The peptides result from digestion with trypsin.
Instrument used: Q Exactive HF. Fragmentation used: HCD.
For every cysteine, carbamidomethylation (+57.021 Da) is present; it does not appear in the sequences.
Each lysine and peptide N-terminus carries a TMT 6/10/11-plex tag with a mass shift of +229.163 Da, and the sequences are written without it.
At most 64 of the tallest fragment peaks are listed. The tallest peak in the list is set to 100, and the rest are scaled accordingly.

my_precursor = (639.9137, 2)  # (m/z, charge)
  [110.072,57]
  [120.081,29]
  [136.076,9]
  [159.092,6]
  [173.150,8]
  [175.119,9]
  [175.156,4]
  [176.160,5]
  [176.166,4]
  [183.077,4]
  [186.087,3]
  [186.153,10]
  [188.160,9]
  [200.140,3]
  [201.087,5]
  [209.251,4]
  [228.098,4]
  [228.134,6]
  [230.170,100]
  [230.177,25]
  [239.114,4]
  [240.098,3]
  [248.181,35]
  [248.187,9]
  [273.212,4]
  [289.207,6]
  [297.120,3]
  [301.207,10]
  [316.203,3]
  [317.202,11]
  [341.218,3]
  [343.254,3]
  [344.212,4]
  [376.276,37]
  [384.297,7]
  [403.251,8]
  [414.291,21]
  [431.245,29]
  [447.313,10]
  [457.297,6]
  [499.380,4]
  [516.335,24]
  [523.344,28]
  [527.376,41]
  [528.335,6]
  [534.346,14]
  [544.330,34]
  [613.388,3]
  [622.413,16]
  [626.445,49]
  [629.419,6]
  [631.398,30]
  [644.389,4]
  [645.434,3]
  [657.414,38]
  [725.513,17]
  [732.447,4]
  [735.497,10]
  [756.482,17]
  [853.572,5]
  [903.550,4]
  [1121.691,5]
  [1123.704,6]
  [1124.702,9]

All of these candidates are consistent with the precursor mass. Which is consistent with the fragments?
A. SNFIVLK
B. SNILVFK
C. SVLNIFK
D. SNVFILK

B - SNILVFK. Matches (b and y ions) = 4 for A, 10 for B, 5 for C and 4 for D.

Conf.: 0.99
Annotated peaks: y(1) +K = 376.276, y(2) +F = 523.344, y(3) +V = 622.413, y(4) +L = 735.497, b(1) +S = 317.202, b(2) +N = 431.245, b(3) +I = 544.330, b(4) +L = 657.414, b(5) +V = 756.482, b(6) +F = 903.550, a(1) = 289.207, a(2) = 403.251, a(3) = 516.335, a(4) = 629.419, parent-NH3++ = 631.398, internal NIL = 341.218, F immonium = 120.081, intact tag = 230.170